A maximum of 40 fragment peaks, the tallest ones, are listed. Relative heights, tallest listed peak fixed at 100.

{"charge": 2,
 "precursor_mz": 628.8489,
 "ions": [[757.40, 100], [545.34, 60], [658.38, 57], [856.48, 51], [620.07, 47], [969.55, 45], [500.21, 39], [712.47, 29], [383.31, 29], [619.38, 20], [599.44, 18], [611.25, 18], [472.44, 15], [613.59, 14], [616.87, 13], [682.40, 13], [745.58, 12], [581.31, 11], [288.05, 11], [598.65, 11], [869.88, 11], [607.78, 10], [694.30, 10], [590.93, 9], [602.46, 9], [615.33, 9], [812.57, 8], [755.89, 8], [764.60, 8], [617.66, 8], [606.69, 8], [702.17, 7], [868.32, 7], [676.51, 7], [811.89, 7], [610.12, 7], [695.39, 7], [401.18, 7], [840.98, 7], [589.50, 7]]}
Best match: WTLVVIPDADK
Confidence: 0.99
Molecular formula: C59H93N13O17; Monoisotopic mass: 1255.6812 Da; Bonds covered: 5 of 10; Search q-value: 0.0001; Order not shown by the fragments: W1-T2, P7-K11
Fragment matches:
288.05,b2
383.31,b3-H2O
401.18,b3
500.21,b4
545.34,y5
581.31,b5-H2O
599.44,b5
620.07,precursor-H2O 2+
658.38,y6
712.47,b6
757.40,y7
856.48,y8
969.55,y9

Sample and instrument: The study's record names Bathymodiolus thermophilus and Bathymodiolus azoricus. Experimental condition: material: gill tissue. Proteolytic enzyme: trypsin. MS2 resolution: low (0.5 m/z tolerance).